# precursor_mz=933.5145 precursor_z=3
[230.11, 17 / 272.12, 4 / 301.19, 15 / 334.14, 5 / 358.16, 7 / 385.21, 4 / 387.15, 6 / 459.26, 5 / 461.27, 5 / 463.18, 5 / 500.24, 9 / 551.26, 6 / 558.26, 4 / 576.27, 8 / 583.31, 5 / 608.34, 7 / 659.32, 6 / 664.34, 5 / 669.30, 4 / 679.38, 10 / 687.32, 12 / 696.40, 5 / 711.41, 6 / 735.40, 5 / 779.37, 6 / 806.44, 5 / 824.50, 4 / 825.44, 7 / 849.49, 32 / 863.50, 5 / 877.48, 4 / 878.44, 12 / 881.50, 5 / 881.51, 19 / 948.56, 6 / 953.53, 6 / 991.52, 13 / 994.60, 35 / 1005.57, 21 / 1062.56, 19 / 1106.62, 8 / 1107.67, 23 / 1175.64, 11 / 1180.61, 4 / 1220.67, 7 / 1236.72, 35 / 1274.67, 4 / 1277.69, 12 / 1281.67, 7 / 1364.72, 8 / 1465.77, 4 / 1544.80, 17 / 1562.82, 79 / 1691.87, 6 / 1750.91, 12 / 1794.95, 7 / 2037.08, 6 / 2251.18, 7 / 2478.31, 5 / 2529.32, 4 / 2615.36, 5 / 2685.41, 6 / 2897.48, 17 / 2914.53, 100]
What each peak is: 461.27 (y5), 608.34 (y6), 679.38 (y7), 849.49 (y9), 948.56 (y10), 1005.57 (y11), 1106.62 (y12), 1220.67 (y13), 1277.69 (y14), 1364.72 (y15), 1465.77 (y16), 1562.82 (y17), 1691.87 (y18), 881.51 (b9), 994.60 (b10), 1236.72 (b12), 1544.80 (y17-H2O), 863.50 (b9-H2O), 558.26 (internal PTSGNT), 583.31 (internal PGESVL)
Sequence: GLIKPGESVLIEPTSGNTGVGLAFTAAAK
Confidence: firm, 99%
Mods: none
Precursor error: -0.3 ppm
Backbone bonds with an ion: 15 of 28
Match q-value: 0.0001
Order not fixed by the main ion series: G1-V9, G21-L22, T25-K29

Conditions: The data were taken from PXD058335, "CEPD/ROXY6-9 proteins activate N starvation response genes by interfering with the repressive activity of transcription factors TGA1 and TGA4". Sample from Arabidopsis thaliana. Proximity labeling (TurboID) was used to identify proteins near the glutaredoxin-like protein ROXY9/CEPD in Arabidopsis roots, to understand how CEPDs activate nitrogen starvation response genes through TGA1/TGA4 transcription factors. Roots from UBQ10:HA2-TurboID-ROXY9 lines (cepd quadruple mutant background) and a UBQ10:HA2-TurboID control line, grown under full-nutrition or full-to-low nitrogen transfer regimes, were biotin-labeled in 4 independent experiments. Recorded for this sample: strain: Col-0; material: root; treatment: biotin 150 µM, 1 h; extract: streptavidin pull-down of biotinylated proteins. Digestion: trypsin. MS instrument: Q Exactive HF. Multiply charged fragments may be listed at their singly charged m/z, since the data were charge-deconvoluted.